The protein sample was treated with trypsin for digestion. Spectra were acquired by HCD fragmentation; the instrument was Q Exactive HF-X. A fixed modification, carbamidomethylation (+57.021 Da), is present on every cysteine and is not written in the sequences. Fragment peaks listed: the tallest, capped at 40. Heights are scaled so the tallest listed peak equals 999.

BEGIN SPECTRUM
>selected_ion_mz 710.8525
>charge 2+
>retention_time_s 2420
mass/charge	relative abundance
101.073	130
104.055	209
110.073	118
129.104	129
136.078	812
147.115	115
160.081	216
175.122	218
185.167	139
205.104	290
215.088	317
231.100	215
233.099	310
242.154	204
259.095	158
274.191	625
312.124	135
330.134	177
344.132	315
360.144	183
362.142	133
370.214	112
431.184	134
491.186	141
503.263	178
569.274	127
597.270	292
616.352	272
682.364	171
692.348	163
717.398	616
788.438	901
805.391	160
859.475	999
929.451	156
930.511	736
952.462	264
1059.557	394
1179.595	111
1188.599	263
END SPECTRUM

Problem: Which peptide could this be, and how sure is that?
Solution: MTEEAAATLNDVR
Probability: 0.99

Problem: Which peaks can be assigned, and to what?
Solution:
* 175.122 = y(1)
* 274.191 = y(2)
* 503.263 = y(4)
* 616.352 = y(5)
* 717.398 = y(6)
* 788.438 = y(7)
* 859.475 = y(8)
* 930.511 = y(9)
* 1059.557 = y(10)
* 1188.599 = y(11)
* 233.099 = b(2)
* 362.142 = b(3)
* 491.186 = b(4)
* 215.088 = b(2)-H2O
* 344.132 = b(3)-H2O
* 205.104 = a(2)
* 231.100 = int(TE)
* 259.095 = int(EE)
* 312.124 = int(EEA-H2O)
* 330.134 = int(EEA)
* 360.144 = int(TEE)
* 431.184 = int(TEEA)
* 104.055 = immonium M